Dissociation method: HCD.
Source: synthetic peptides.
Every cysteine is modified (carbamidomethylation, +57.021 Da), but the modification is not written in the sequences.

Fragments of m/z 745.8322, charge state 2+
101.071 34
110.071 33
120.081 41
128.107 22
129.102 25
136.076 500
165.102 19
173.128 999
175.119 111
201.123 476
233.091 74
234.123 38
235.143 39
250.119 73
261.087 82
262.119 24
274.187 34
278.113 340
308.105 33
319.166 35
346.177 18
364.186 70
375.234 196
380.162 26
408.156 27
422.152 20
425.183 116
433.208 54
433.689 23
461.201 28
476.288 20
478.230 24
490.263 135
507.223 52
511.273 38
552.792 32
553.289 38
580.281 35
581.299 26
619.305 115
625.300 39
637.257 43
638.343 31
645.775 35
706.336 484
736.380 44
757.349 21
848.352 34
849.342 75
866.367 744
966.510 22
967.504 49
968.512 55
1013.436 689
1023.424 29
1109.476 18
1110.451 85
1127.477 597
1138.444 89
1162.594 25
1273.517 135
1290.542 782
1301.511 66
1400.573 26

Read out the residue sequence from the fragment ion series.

Converting the precursor at m/z 745.8322 (2+) to neutral mass gives 1489.650 Da.

In the y series, reading runs from the C-terminus and begins at water plus a proton (19.018):
y1 175.119: +156.101 = R
y2 274.187: +99.068 = V
y3 375.234: +101.047 = T
y4 490.263: +115.029 = D
y5 619.305: +129.042 = E
y6 706.336: +87.031 = S
y7 866.367: +160.031 = C(+57.02)
y8 1013.436: +147.069 = F
y9 1127.477: +114.041 = N
y10 1290.542: +163.065 = Y
End of the y ladder to MH+: 200.12 = a gap that could be L/I + S, or T + V

Starting from a proton (1.007), the b series reads from the N-terminus:
b2 201.123: +200.116 = a gap that could be L/I + S, or T + V
b3 364.186: +163.063 = Y
b4 478.230: +114.044 = N
b5 625.300: +147.070 = F

Together the steps give [200.116]YNFCSEDTVR, with each open stretch written as its mass.

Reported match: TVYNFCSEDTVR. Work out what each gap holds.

200.116: TV, 200.116 by calculation
Whole peptide: calculated 1489.651 Da, measured 1489.650.

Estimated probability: 0.99
Annotation: 173.128 -> a2, 1290.542 -> y10, 866.367 -> y7, 1013.436 -> y8, 1127.477 -> y9, 136.076 -> imm. Y, 706.336 -> y6, 201.123 -> b2, 278.113 -> int. YN, 375.234 -> y3, 1273.517 -> y10-NH3, 490.263 -> y4, 425.183 -> int. YNF, 619.305 -> y5, 175.119 -> y1, 1110.451 -> y9-NH3, 849.342 -> y7-NH3, 250.119 -> int. YN-CO, 364.186 -> b3, 507.223 -> y8^2, 637.257 -> y10-NH3^2, 120.081 -> imm. F, 625.300 -> b5, 234.123 -> int. NF-CO, 645.775 -> y10^2, 848.352 -> y7-H2O, 274.187 -> y2, 308.105 -> int. FC, 461.201 -> b4-NH3, 478.230 -> b4, 262.119 -> int. NF, 433.689 -> y7^2, 422.152 -> int. NFC, 1109.476 -> y9-H2O, 346.177 -> b3-H2O